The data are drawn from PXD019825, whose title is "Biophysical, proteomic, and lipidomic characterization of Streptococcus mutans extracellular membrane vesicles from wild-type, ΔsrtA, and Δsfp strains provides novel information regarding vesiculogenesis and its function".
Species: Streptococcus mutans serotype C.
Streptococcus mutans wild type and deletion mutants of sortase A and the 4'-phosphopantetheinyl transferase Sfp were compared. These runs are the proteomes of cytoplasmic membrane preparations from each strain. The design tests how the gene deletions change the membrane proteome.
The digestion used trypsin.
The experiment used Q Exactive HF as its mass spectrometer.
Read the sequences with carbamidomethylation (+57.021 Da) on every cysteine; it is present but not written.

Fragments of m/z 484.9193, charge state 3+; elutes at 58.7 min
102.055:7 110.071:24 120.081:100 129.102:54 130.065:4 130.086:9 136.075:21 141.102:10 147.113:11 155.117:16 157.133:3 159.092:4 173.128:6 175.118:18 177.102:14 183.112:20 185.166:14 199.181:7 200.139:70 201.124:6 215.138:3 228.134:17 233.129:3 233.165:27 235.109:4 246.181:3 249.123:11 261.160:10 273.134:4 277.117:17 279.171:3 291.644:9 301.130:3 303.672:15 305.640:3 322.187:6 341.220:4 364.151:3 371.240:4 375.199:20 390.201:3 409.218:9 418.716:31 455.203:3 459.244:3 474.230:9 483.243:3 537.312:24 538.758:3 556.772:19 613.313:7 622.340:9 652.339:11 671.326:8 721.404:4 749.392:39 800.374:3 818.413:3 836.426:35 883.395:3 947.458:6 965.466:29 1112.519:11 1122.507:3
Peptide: NLIFESPDKSFR
P(correct): 99%
Chemical formula: C66H101N17O20 | Theoretical neutral mass: 1451.7409 Da | Error: -3.3 ppm | Share of listed intensity explained: 63% | Backbone bonds with an ion: 10 of 11 | Source protein: ATP phosphoribosyltransferase (hisG, Q8DTQ6) | Position in protein: 38-49 | Residues the ladder does not order: N1-L2
Fragment assignments: {"immonium E": 102.055, "immonium F": 120.081, "y1": 175.118, "a2": 200.139, "b2": 228.134, "int IF-CO": 233.165, "int SF": 235.109, "int FE-CO": 249.123, "int IF": 261.160, "int FE": 277.117, "y2": 322.187, "b3": 341.220, "int FES": 364.151, "y6^2": 375.199, "int IFE": 390.201, "y3": 409.218, "y7^2": 418.716, "y8-H2O^2": 474.230, "y4": 537.312, "y9^2": 556.772, "y10^2": 613.313, "y5": 652.339, "y6": 749.392, "y7-H2O": 818.413, "y7": 836.426, "y8-H2O": 947.458, "y8": 965.466}